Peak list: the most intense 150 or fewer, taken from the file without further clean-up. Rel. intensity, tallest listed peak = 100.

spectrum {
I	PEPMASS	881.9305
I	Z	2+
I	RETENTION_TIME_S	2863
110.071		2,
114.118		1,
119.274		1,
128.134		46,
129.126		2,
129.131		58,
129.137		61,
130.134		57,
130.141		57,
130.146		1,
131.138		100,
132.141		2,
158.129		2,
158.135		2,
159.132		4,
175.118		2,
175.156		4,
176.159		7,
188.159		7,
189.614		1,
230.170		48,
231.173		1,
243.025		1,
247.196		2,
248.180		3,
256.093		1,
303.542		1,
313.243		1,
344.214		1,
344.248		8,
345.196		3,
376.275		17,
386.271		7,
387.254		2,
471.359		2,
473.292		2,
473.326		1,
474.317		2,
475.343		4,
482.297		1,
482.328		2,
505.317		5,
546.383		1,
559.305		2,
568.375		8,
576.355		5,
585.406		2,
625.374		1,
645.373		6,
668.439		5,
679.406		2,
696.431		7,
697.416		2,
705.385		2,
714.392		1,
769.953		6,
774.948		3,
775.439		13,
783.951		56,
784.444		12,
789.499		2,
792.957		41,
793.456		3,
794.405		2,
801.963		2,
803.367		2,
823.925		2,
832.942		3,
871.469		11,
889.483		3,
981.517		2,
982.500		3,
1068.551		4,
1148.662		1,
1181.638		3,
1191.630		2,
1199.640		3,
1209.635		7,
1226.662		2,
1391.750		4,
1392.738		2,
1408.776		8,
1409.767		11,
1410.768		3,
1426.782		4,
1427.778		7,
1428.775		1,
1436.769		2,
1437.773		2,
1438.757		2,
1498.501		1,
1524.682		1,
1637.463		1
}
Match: [TMT6plex]-RLS[Phospho]QPES[Phospho]AEK[TMT6plex] (very strong)
Elemental formula: C63[13C]8H123N17[15N]2O28P2
Precursor mass error: -0.3 ppm
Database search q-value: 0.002
Protein: Apoptotic chromatin condensation inducer in the nucleus (ACIN1, Q9UKV3)
Marked peaks: 376.275 -> y(1) +K[TMT6plex], 505.317 -> y(2) +E, 576.355 -> y(3) +A, 386.271 -> b(1) +[TMT6plex]-R, 794.405 -> b(4) +LS[Phospho]Q, 645.373 -> y(4)-H3PO4, 871.469 -> y(6)-H3PO4, 482.328 -> b(2)-NH3, 568.375 -> b(3)-H3PO4, 696.431 -> b(4)-H3PO4, 471.359 -> a(2), 832.942 -> precursor-H3PO4 2+, 230.170 -> cleaved tag, 128.134 -> reporter, 129.126 -> reporter, 129.131 -> reporter, 129.137 -> reporter, 130.134 -> reporter, 130.141 -> reporter, 130.146 -> reporter, 131.138 -> reporter, 132.141 -> reporter 13C, 231.173 -> cleaved tag 13C

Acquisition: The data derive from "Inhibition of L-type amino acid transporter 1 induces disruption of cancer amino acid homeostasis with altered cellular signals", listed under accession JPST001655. The specimen is from Homo sapiens. Conditions of this sample: material: biliary tract cancer cells; strain: KKU-055; time: 30 min; extract: Fe(III)-IMAC phosphopeptide enrichment. Protein digestion was performed with trypsin. Measurements were performed with Q Exactive as the instrument.